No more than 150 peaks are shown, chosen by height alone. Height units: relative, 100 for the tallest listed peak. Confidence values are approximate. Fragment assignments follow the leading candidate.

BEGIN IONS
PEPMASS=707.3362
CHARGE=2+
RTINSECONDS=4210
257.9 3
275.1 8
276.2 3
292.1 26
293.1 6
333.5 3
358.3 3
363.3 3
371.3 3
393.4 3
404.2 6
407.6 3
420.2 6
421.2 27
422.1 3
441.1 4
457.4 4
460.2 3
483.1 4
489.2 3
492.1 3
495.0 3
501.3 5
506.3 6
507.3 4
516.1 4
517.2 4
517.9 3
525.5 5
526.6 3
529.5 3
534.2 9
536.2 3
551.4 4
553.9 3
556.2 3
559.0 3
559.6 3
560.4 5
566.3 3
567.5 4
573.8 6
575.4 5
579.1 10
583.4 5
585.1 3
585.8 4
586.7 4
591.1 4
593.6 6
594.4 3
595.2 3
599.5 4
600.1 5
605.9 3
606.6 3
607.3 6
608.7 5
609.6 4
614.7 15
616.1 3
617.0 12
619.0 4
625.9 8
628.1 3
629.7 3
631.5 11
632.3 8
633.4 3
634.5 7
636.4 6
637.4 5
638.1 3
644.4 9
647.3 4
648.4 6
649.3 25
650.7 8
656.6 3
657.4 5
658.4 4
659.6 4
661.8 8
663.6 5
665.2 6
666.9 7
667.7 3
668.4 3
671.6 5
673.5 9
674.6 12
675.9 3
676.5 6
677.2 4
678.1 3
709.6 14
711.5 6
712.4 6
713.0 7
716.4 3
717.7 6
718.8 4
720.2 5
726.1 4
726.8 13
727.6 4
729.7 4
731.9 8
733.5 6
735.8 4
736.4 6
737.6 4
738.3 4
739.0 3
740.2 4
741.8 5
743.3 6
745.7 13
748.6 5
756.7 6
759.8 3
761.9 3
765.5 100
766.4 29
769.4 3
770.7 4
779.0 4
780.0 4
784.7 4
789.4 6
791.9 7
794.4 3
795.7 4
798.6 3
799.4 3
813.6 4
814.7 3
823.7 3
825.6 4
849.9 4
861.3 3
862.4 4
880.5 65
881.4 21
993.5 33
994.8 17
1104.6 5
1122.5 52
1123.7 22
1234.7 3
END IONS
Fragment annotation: y4 420.2, y6 668.4, y7 765.5, y8 880.5, y9 993.5, y10 1122.5, y11++ 625.9, b2 292.1, b3 421.2, b4 534.2, b5 649.3, y11-H2O++ 617.0, b2-NH3 275.1, b3-NH3 404.2, b3 13C 422.1, y7 13C 766.4, y8 13C 881.4, y10 13C 1123.7
Peptide: YQEIDPTFSGTR (confidence 0.99)
Precursor error: +0.5 ppm
Share of listed intensity explained: 41%
Neutral mass: 1412.658 Da
Residues whose order the peaks leave open: T7-F8, S9-R12

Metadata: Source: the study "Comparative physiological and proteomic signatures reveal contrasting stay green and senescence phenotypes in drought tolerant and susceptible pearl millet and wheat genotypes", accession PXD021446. The study covers Triticum aestivum and [Pennisetum] glaucum subsp. monodii. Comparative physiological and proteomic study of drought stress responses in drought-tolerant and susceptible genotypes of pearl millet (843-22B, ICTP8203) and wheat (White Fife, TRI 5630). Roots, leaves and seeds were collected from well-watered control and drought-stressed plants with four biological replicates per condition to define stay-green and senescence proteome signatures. Experimental condition: extract: total protein, SDS-PAGE pre-fractionated, in-gel tryptic digest. For digestion, trypsin was used. Which instrument and fragmentation? LTQ Orbitrap Elite and CID. MS2 resolution: low (0.5 m/z tolerance).